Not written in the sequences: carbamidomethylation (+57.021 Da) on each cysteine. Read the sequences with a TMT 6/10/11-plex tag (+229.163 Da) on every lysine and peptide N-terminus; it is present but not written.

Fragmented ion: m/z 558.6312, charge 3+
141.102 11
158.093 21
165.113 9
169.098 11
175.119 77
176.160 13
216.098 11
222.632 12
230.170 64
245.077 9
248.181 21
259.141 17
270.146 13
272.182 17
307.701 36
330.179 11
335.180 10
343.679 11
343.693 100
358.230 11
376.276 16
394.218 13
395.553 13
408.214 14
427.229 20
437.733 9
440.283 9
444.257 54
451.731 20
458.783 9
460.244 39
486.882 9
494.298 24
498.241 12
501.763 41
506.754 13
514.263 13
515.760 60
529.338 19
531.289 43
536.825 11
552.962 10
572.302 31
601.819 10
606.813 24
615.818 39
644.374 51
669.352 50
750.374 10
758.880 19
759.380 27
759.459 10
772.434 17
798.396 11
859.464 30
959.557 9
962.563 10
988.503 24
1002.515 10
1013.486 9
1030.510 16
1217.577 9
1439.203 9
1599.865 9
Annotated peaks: 175.119 (y1); 444.257 (y4); 222.632 (y4^2); 531.289 (y5); 644.374 (y6); 772.434 (y7); 859.464 (y8); 988.503 (y9); 1217.577 (y11); 343.693 (b4^2); 408.214 (b5^2); 451.731 (b6^2); 1030.510 (b7); 515.760 (b7^2); 572.302 (b8^2); 615.818 (b9^2); 158.093 (y1-17); 259.141 (y2-17); 330.179 (y3-17); 427.229 (y4-17); 514.263 (y5-17); 440.283 (b2-17); 669.352 (b4-17); 335.180 (b4-17^2); 798.396 (b5-17); 1013.486 (b7-17); 506.754 (b7-18^2); 606.813 (b9-18^2); 1002.515 (a7); 141.102 (internal PA-28); 169.098 (internal PA); 216.098 (internal SQ); 245.077 (internal DE); 270.146 (internal PAT); 230.170 (intact tag)
Candidates, best first:
1. ARNDESQLSPATR	very strong, 99%
Formula: C65[13C]4H117N22[15N]O25 | Theoretical neutral mass: 1672.8696 Da | Mass error: +1.3 ppm | Matched intensity: 67% | Bond coverage: 8 of 12 | Protein match: Plectin (Plec, Q9QXS1) | Residues the ladder does not order: A1-R2, N3-D4, P10-T12

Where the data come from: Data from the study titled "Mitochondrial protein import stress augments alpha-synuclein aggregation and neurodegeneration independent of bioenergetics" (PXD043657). The sample was obtained from Mus musculus. Recorded for this sample: material: spinal cord, Triton X-100 insoluble fraction; extract: 0.5% Triton X-100 insoluble fraction. The peptides result from digestion with trypsin. Acquired on Orbitrap Fusion Lumos.